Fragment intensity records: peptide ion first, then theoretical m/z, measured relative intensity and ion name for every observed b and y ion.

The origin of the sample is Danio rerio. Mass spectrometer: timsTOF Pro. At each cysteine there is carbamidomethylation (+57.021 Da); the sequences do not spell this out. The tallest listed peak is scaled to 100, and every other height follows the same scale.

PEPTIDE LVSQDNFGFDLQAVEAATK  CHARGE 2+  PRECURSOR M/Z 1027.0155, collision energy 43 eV
248.160 49 y2
300.192 35 b3
319.198 12 y3
390.235 59 y4
519.277 100 y5
543.277 39 b5
618.346 57 y6
657.320 42 b6
689.383 81 y7
804.389 36 b7
817.441 27 y8
930.525 27 y9
1008.479 12 b9
1045.552 34 y10
1123.505 55 b10
1192.621 68 y11
1236.589 31 b11
1249.642 54 y12

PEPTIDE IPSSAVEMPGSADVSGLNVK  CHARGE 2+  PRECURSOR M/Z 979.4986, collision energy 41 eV
246.181 37 y2
360.224 20 y3
385.208 20 b4
456.245 63 b5
473.308 100 y4
530.330 46 y5
555.314 44 b6
617.362 56 y6
684.356 46 b7
815.397 98 b8
831.457 54 y8
902.494 19 y9
1143.600 17 y12
1274.641 33 y13

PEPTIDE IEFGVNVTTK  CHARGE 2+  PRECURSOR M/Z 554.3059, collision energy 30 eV
243.134 31 b2
248.160 5 y2
349.208 27 y3
390.202 16 b3
447.224 12 b4
448.277 23 y4
546.292 25 b5
562.320 52 y5
661.388 40 y6
718.409 79 y7
759.404 6 b7
860.451 12 b8
865.478 100 y8
961.499 5 b9
994.520 26 y9

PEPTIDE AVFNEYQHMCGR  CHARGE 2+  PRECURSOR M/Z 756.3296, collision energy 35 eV
232.140 32 y2
318.181 22 b3
392.171 100 y3
432.224 14 b4
523.212 75 y4
561.267 43 b5
660.270 45 y5
724.330 14 b6
788.329 35 y6
852.389 23 b7
951.392 11 y7
989.448 9 b8
1080.435 15 y8
1120.488 5 b9
1194.478 6 y9
1341.546 11 y10

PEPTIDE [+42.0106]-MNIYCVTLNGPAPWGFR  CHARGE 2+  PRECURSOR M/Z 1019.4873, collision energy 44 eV
288.101 72 b2
322.187 30 y2
379.209 78 y3
401.185 100 b3
564.249 40 b4
565.288 32 y4
662.341 24 y5
724.279 7 b5
733.378 21 y6
823.348 18 b6
830.431 15 y7
887.452 52 y8
924.395 27 b7
1001.495 15 y9
1114.579 22 y10
1215.627 15 y11
1314.695 15 y12

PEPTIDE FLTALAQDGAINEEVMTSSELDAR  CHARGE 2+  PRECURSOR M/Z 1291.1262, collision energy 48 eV
246.156 11 y2
261.160 4 b2
361.183 32 y3
362.207 54 b3
433.245 22 b4
474.267 24 y4
546.329 66 b5
603.310 31 y5
617.366 60 b6
690.342 100 y6
745.424 38 b7
777.374 30 y7
860.451 25 b8
878.421 27 y8
917.473 29 b9
988.510 30 b10
1009.462 38 y9
1101.594 7 b11
1108.530 10 y10
1215.637 5 b12
1237.573 17 y11
1344.679 5 b13
1366.615 4 y12
1473.722 4 b14
1480.658 5 y13
1572.790 12 b15

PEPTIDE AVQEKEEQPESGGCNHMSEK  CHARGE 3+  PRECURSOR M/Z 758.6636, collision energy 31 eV
299.171 13 b3
363.187 23 y3
407.701 28 b7(2+)
428.214 27 b4
453.184 23 y7(2+)
471.730 27 b8(2+)
481.695 28 y8(2+)
494.228 8 y4
510.205 30 y9(2+)
553.721 19 y10(2+)
556.309 14 b5
584.778 23 b10(2+)
666.769 100 y12(2+)
685.352 26 b6
730.798 13 y13(2+)
795.320 18 y14(2+)
814.394 16 b7
859.841 34 y15(2+)
905.360 16 y7
942.453 13 b8
956.402 45 b17(2+)
962.382 16 y8
988.410 25 y17(2+)
999.918 26 b18(2+)
1019.403 5 y9
1052.439 9 y18(2+)
1064.439 18 b19(2+)
1106.435 23 y10
1168.548 13 b10
1332.531 12 y12

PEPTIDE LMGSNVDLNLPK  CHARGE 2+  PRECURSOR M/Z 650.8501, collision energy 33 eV
302.153 70 b3
357.250 65 y3
471.293 58 y4
584.377 38 y5
602.297 30 b6
699.404 54 y6
717.324 46 b7
798.472 49 y7
912.515 31 y8
999.547 100 y9
1056.568 55 y10
1057.535 69 b10

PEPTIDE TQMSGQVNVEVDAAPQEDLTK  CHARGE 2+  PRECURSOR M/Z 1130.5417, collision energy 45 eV
230.114 9 b2
248.160 11 y2
361.154 12 b3
361.245 5 y3
448.186 15 b4
476.271 22 y4
505.208 14 b5
605.314 5 y5
633.266 19 b6
732.334 43 b7
733.373 9 y6
830.425 100 y7
846.377 18 b8
901.463 35 y8
945.446 35 b9
972.500 21 y9
1074.488 18 b10
1087.527 34 y10
1173.557 16 b11
1186.595 14 y11
1288.584 8 b12
1315.638 18 y12
1359.621 11 b13
1414.706 10 y13
1430.658 9 b14
1528.749 9 y14
1627.817 1 y15

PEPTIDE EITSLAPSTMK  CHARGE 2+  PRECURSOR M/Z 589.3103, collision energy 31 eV
243.134 16 b2
278.153 7 y2
344.182 8 b3
379.201 16 y3
431.214 8 b4
466.233 8 y4
544.298 6 b5
563.286 100 y5
615.335 8 b6
634.323 15 y6
712.388 2 b7
747.407 7 y7
799.420 2 b8
834.439 19 y8
900.467 2 b9
935.487 35 y9

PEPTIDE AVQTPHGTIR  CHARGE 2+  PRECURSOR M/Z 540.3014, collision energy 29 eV
288.203 8 y2
299.171 7 b3
389.251 8 y3
400.219 14 b4
446.272 32 y4
497.272 5 b5
583.331 23 y5
634.331 6 b6
680.384 100 y6
691.352 7 b7
781.432 23 y7
792.400 7 b8
909.490 21 y8

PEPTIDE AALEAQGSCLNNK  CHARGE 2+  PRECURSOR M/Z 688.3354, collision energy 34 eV
256.166 28 b3
261.156 6 y2
375.199 84 y3
385.208 15 b4
456.245 100 b5
488.283 34 y4
584.304 27 b6
641.325 14 b7
648.313 22 y5
735.345 32 y6
792.367 47 y7
888.388 22 b9
920.425 17 y8
991.463 41 y9
1120.505 19 y10

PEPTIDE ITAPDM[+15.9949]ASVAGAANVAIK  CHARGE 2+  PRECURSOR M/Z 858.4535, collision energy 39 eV
215.139 3 b2
260.197 14 y2
286.176 7 b3
331.234 17 y3
383.229 2 b4
430.302 10 y4
498.256 6 b5
544.345 14 y5
615.382 24 y6
645.291 11 b6
686.420 18 y7
716.328 23 b7
743.441 59 y8
803.360 10 b8
814.478 100 y9
902.429 16 b9
913.547 33 y10
973.466 10 b10
1000.579 57 y11
1030.487 3 b11
1071.616 27 y12
1101.525 7 b12
1172.562 5 b13
1218.651 6 y13
1286.604 2 b14
1333.678 3 y14
1385.673 1 b15
1430.731 7 y15
1456.710 1 b16
1501.768 2 y16
1569.794 1 b17

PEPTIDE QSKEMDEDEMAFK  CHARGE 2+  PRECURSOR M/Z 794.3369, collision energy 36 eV
294.181 68 y2
344.193 100 b3
365.218 52 y3
496.259 40 y4
604.276 64 b5
625.301 18 y5
740.328 92 y6
963.372 70 b8
984.398 70 y8